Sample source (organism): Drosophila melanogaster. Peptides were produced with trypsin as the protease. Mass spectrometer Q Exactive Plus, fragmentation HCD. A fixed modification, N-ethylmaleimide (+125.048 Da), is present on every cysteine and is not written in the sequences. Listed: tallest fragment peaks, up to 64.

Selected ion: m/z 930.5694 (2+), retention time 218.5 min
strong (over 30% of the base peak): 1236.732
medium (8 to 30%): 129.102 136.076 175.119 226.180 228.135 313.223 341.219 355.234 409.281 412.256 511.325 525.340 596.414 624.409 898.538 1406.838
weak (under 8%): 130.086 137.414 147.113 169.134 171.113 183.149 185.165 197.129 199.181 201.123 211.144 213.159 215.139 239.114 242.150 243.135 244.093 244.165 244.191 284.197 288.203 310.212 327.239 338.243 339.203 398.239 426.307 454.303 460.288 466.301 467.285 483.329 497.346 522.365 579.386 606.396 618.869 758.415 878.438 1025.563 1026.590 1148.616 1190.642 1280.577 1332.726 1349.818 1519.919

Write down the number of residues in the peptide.
Residues: 18.

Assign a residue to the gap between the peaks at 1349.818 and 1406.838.
Gap 57.020: glycine (G), residue mass 57.021.

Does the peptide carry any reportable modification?
The answer is no.

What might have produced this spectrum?
VAGLLGLPIQPLIDALTR [almost certain]

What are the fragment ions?
b2 (171.113), y1 (175.119), LP-CO internal (183.149), LT-H2O internal (197.129), LP internal (211.144), LT internal (215.139), b3 (228.135), IQ internal (242.150), GLL internal (284.197), a4 (313.223), PIQ internal (339.203), b4 (341.219), AGLL internal (355.234), a5 (426.307), b5 (454.303), y4 (460.288), a6 (483.329), b6 (511.325), a7 (596.414), b7-H2O (606.396), y11^2 (618.869), b7 (624.409), y8 (898.538), y9 (1026.590), y11 (1236.732), y12 (1349.818), y13 (1406.838), y14 (1519.919)

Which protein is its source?
Myosin-VIIa (ck, Q9V3Z6), residues 353 to 370.

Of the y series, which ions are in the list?
y1, y4, y8, y9, y11, y12, y13 and y14.